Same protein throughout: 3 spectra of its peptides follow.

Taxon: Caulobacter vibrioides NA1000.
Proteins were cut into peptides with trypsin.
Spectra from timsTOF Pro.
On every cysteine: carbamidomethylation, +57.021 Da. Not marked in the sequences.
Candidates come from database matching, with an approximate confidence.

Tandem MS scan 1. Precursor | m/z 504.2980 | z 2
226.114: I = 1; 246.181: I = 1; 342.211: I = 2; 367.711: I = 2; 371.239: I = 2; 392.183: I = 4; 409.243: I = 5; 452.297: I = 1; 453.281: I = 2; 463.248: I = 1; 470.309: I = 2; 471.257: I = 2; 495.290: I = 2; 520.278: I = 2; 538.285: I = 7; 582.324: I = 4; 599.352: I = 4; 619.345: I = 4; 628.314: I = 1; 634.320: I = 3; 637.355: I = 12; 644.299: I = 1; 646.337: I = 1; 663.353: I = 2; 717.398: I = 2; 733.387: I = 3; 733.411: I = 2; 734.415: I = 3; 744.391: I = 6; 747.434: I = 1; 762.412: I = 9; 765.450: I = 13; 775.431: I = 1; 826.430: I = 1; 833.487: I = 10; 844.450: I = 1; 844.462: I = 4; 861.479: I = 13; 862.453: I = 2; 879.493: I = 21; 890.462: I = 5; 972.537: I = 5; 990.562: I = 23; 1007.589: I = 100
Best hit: KNKVEYVK
P(correct): 0.99
Other candidates: none found
Identified fragments: 246.181: y2, 342.211: internal NKV, 371.239: b3, 392.183: internal VEY, 409.243: y3, 452.297: b4-18, 453.281: b4-17, 470.309: b4, 471.257: internal NKVE, 495.290: parent-18(2+), 520.278: y4-18, 538.285: y4, 582.324: b5-17, 599.352: b5, 619.345: y5-18, 637.355: y5, 734.415: a6, 747.434: y6-18, 762.412: b6, 765.450: y6, 833.487: a7, 844.462: b7-17, 861.479: b7, 879.493: y7, 1007.589: parent

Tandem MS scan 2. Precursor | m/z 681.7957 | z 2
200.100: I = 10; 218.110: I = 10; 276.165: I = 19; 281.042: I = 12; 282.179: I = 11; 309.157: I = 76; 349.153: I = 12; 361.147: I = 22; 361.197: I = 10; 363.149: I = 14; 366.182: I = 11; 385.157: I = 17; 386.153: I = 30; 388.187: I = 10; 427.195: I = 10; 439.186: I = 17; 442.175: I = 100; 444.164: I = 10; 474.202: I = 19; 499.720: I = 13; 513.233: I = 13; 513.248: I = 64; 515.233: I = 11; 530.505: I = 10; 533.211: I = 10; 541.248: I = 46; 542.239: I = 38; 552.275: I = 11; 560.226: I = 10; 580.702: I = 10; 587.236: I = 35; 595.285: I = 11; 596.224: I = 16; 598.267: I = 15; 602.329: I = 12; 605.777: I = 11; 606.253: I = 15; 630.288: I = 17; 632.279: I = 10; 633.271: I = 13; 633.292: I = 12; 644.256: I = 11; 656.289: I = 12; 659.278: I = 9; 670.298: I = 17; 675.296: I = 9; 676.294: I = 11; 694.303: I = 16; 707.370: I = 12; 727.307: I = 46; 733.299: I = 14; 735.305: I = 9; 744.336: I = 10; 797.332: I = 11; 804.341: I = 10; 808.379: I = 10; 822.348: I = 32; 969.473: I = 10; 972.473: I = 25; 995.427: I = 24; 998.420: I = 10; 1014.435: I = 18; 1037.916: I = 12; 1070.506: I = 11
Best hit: (pyro)-QAAMGVEGWTMQA
P(correct): 0.99
Other candidates: none found
Identified fragments: 218.110: y2, 349.153: y3, 385.157: b4, 442.175: b5, 474.202: internal EGWT, 513.248: a6, 541.248: b6, 670.298: b7, 675.296: y6-18, 727.307: b8, 804.341: y7-18, 822.348: y7, 1014.435: b10

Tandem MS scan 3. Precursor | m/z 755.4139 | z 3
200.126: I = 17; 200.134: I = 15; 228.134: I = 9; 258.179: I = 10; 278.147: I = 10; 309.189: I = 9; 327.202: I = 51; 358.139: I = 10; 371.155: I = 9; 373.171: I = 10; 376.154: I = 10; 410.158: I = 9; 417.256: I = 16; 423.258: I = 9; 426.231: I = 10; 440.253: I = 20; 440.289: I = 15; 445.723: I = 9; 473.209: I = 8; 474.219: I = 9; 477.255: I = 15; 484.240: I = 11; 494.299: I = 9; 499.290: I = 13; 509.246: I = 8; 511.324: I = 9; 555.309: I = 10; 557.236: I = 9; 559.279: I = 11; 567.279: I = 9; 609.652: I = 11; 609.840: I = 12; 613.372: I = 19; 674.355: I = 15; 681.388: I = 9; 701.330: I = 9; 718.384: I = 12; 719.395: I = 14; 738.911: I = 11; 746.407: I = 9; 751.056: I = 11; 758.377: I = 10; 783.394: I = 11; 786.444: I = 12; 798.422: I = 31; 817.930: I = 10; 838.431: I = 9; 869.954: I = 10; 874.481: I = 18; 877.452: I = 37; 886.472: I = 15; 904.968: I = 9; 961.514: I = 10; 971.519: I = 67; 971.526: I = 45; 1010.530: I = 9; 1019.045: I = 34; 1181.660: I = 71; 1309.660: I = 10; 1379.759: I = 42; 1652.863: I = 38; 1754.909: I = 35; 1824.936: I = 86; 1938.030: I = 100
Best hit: NIVIATGSEPTPLPGVSVDNKR
P(correct): 0.99
Other candidates: none found
Identified fragments: 228.134: b2, 309.189: b3-18, 327.202: b3, 371.155: internal GSEP, 417.256: y3, 423.258: b4-17, 440.253: internal PGVSV, 440.289: b4, 477.255: y9-18(2+), 494.299: b5-17, 511.324: b5, 681.388: y13-18(2+), 718.384: y6, 798.422: y15(2+), 817.930: y16-18(2+), 874.481: y8, 877.452: y17(2+), 971.526: y9, 1010.530: y20-17(2+), 1019.045: y20(2+), 1181.660: y11, 1379.759: y13, 1652.863: y16, 1824.936: y18, 1938.030: y19

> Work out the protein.
Dihydrolipoyl dehydrogenase (CCNA_00346, A0A0H3C3C8).

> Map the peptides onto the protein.
KNKVEYVK (105-112), NIVIATGSEPTPLPGVSVDNKR (139-160), QAAMGVEGWTMQA (454-466).

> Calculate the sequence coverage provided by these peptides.
The peptides include 43 of the 466 residues of the protein (9%).